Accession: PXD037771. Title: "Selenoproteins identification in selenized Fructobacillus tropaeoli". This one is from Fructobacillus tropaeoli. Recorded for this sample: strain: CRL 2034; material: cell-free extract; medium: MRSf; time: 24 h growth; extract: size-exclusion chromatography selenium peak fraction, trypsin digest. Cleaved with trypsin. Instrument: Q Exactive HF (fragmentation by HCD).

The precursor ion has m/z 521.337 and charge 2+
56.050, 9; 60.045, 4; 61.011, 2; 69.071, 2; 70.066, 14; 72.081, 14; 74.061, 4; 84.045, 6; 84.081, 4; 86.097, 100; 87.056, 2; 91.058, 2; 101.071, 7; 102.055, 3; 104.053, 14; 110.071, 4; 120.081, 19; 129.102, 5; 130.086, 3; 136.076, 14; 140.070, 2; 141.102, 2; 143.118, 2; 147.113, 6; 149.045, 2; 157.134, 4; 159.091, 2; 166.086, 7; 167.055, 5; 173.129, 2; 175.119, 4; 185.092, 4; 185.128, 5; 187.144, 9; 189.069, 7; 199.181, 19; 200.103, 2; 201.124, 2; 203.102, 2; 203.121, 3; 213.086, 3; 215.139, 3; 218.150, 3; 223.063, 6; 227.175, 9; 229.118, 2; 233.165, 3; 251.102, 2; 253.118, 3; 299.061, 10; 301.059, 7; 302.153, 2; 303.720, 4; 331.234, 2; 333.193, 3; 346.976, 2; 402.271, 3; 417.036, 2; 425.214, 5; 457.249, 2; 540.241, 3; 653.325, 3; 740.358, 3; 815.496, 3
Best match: ILAQTIALAK, confident
Calculated mass: 1040.6594 Da | Bond coverage: 5 of 9 | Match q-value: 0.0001 | Protein match: DNA polymerase III subunit alpha (dnaE, A0A3F3GZK1) | Location: 552-561 | Organism: Fructobacillus tropaeoli | Observed mass: 1040.659 Da | Order not shown by the fragments: A3-I6
Interpreted peaks: immonium L/I at 86.097; a2 at 199.181; b2 at 227.175; immonium Q at 101.071; immonium Q-NH3 at 84.045; y1 at 147.113; y1-H2O at 129.102; immonium K-NH3 at 84.081; immonium T at 74.061; y1-NH3 at 130.086; y4 at 402.271; y8 at 815.496; y2 at 218.150; y2-NH3 at 201.124; y3 at 331.234